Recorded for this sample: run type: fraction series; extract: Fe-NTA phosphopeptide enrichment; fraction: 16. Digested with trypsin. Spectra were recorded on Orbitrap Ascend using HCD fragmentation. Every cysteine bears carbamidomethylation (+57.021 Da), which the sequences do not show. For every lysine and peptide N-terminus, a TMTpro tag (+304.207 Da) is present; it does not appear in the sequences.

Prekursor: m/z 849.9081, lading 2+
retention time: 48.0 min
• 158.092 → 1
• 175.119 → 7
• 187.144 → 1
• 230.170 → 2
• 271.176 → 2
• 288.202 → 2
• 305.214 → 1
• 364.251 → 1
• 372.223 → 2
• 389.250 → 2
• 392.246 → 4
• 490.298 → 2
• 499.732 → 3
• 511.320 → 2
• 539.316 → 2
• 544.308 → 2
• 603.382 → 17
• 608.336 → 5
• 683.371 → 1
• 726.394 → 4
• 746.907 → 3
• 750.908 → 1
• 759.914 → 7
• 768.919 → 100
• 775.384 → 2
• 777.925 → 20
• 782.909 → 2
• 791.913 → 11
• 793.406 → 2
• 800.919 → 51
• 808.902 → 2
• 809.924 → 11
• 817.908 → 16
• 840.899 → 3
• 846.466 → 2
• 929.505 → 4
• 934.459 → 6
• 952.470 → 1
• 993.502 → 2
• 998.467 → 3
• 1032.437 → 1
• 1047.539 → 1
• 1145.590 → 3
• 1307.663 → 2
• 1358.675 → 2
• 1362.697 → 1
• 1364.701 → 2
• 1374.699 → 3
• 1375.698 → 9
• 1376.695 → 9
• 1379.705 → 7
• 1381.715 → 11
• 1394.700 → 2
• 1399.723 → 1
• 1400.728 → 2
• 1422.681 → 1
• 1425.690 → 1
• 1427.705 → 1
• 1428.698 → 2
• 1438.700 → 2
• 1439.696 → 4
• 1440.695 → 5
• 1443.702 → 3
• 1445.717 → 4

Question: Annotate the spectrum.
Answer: y1 175.12, y2 288.20, y3 389.25, y4 490.30, y5 603.38, y7 846.47, y8 993.50, b1 392.25, b2 539.32, y1-NH3 158.09, y2-NH3 271.18, y3-NH3 372.22, y8-CH4SO 929.51, b3-H3PO4 608.34, b6-CH4SO 1032.44, a1 364.25, a2 511.32, prec-H3PO4²⁺ 800.92, prec-CH4SO²⁺ 817.91, prec-H2O²⁺ 840.90, cleaved tag 305.21

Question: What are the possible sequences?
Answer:
1) SFS[Phospho]M[Oxidation]QDLTTIR | 0.99

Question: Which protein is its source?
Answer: Receptor expression-enhancing protein 1 (REEP1, Q9H902), residues 150 to 160.

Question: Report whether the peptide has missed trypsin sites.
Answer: There are none.

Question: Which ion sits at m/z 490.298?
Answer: The m/z 490.298 peak is y4, meaning the last 4 residues (TTIR), charge 1+.

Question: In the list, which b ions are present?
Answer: b1 and b2.